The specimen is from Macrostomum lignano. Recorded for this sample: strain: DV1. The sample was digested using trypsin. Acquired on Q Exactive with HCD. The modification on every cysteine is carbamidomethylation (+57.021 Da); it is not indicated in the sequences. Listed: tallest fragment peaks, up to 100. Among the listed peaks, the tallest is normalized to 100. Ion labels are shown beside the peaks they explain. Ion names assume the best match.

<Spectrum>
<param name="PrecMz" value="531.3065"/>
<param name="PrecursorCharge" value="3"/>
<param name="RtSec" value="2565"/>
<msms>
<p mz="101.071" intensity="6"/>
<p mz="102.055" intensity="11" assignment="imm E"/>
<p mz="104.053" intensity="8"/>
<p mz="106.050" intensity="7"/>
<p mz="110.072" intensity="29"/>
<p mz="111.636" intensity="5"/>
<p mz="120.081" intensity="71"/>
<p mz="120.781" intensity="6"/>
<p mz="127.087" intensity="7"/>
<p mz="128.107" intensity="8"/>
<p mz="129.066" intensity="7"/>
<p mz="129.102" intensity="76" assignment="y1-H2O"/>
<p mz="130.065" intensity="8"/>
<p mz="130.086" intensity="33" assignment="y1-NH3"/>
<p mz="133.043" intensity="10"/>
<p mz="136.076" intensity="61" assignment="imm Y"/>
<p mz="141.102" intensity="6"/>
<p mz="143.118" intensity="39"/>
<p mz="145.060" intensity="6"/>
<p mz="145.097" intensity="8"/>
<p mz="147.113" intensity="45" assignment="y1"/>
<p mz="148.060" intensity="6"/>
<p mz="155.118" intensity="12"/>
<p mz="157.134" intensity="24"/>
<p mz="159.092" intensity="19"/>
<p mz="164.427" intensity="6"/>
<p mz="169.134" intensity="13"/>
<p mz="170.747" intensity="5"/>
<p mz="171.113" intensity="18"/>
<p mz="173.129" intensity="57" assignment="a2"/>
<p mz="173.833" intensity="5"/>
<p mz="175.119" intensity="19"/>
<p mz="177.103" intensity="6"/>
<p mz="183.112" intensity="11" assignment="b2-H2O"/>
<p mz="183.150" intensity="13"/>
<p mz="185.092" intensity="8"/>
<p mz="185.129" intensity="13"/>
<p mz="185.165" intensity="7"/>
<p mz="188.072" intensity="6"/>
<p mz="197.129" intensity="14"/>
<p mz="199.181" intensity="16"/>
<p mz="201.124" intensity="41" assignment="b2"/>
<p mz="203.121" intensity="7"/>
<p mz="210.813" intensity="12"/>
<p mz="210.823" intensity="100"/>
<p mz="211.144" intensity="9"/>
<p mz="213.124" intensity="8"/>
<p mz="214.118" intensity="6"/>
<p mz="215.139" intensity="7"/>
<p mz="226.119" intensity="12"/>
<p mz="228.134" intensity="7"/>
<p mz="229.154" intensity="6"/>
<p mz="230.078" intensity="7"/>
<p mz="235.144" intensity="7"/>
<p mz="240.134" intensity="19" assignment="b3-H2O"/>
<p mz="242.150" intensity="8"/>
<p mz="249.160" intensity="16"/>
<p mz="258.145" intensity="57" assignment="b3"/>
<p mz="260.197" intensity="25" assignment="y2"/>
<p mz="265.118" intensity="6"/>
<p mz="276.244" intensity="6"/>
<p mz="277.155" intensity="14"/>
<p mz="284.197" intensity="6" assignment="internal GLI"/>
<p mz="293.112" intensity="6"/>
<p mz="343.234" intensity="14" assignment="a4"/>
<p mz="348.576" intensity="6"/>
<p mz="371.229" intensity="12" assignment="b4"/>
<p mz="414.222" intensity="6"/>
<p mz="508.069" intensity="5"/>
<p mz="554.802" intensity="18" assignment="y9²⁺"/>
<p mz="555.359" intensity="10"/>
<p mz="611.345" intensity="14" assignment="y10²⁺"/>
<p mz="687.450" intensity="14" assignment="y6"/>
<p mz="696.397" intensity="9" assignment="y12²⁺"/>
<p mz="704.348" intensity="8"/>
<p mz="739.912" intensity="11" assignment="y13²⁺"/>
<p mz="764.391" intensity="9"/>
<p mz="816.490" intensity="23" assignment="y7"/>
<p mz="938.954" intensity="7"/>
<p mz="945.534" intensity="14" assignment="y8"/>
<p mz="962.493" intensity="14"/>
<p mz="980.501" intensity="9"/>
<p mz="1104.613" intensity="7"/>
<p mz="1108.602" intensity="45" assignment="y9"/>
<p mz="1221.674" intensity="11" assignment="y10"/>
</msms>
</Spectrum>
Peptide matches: {"ISGLIYEETRAVLK": "99%"}
Molecular formula: C72H122N18O22; Calculated mass: 1590.8981 Da; Matched intensity: 45%; Backbone bonds with an ion: 10 of 13; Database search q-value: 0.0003; Observed mass: 1590.898 Da